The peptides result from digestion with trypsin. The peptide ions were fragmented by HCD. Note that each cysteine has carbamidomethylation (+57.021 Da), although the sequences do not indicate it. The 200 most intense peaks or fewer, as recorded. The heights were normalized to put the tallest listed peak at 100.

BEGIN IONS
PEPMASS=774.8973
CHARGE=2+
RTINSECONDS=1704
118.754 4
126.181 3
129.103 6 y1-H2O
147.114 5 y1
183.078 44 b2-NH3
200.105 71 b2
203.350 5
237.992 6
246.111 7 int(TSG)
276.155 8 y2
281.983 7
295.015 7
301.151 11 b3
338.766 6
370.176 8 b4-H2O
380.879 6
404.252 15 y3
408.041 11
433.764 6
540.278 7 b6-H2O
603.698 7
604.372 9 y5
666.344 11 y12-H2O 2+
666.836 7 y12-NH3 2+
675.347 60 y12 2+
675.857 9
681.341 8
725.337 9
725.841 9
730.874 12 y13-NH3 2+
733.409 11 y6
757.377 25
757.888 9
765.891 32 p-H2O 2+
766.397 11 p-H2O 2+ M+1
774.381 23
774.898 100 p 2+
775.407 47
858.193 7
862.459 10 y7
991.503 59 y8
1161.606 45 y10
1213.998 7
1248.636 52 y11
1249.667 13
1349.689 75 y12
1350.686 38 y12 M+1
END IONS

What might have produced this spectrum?
AQTSGIEEETVKEK 99%

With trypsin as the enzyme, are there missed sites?
Total missed: 1 (after K12).